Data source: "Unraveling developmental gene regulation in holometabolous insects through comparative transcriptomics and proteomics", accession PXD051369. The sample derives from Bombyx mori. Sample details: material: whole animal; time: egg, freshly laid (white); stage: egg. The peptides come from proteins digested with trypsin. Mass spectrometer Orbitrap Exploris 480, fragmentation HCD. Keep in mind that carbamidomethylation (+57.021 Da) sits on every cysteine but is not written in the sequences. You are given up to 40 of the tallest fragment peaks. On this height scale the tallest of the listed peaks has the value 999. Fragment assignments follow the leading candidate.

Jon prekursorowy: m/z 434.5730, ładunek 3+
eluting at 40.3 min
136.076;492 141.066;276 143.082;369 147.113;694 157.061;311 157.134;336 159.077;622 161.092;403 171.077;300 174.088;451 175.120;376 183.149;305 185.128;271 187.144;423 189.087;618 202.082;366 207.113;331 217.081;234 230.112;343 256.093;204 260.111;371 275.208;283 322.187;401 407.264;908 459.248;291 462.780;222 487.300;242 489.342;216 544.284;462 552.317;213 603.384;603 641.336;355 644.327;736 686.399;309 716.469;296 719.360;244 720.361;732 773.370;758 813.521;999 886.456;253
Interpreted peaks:
  147.113 y1
  174.088 a2
  202.082 b2
  256.093 b3-NH3
  275.208 y2
  407.264 y7++
  462.780 y8-H2O++
  489.342 y4
  603.384 y5
  716.469 y6
  813.521 y7
Possible peptides:
1. NSASEPLNTLKK [99%]
Chemical formula: C55H96N16O20
Calculated monoisotopic mass: 1300.6987 Da
Precursor error: -1.2 ppm
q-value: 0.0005
From protein: MOSC domain-containing protein (692954, A0A8R2RB64)
Protein positions: 285-296
Measured neutral mass: 1300.697 Da